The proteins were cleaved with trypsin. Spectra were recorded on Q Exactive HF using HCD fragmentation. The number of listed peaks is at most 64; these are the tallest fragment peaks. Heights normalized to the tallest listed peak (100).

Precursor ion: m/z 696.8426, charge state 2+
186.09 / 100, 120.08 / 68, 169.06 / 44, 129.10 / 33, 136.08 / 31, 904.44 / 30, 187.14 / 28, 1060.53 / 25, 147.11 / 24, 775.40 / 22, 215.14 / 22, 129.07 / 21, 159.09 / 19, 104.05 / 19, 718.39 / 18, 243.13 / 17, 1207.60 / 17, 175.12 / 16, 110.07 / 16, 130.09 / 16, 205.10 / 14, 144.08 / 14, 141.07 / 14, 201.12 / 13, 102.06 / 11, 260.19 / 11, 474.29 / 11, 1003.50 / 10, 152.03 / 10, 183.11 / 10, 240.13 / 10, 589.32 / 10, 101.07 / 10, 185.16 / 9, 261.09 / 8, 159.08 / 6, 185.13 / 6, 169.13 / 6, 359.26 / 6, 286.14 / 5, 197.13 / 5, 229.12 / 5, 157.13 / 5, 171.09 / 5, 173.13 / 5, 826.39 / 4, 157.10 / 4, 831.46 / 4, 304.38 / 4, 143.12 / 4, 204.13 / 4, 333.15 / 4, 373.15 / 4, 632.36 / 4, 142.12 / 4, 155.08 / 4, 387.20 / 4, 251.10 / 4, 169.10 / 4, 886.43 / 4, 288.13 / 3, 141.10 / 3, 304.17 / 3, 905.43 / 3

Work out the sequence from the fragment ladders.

Neutral mass 1391.671 Da (precursor m/z 696.8426, 2+).

y series, read from the C-terminus, beginning at water plus a proton (19.018):
y1 147.11: +128.09 = K
y2 260.19: +113.08 = L/I
y3 359.26: +99.07 = V
y4 474.29: +115.03 = D
y5 589.32: +115.03 = D
y6 775.40: +186.08 = W
y7 904.44: +129.04 = E
y8 1003.50: +99.06 = V
y9 1060.53: +57.03 = G
y10 1207.60: +147.07 = F
What remains between the final y ion and the whole peptide (MH+)? 185.08 = maybe A + N, or G + Q; order not shown

From a start of one proton (1.007), the b ions read from the N-terminal end:
b2 186.09: +185.08 = maybe A + N, or G + Q; order not shown
b3 333.15: +147.06 = F

Reading, N- to C-terminus: <gap 185.08>FGVEWDDVLK (unresolved stretches are given as masses). L is written for L/I.

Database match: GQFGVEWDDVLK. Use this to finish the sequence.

185.08 Da is GQ, whose residues add up to 185.080.
The peptide's calculated mass is 1391.672 Da.

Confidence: very high, 99%
Annotated peaks:
101.07 immonium Q
102.06 immonium E
120.08 immonium F
129.10 y1-H2O
130.09 y1-NH3
147.11 y1
157.10 int GV
159.09 immonium W
169.06 b2-NH3
186.09 b2
201.12 int VE-CO
205.10 int FG
229.12 int VE
260.19 y2
286.14 int GVE
304.17 int FGV
333.15 b3
359.26 y3
373.15 b4-NH3
474.29 y4
589.32 y5
775.40 y6
886.43 y7-H2O
904.44 y7
1003.50 y8
1060.53 y9
1207.60 y10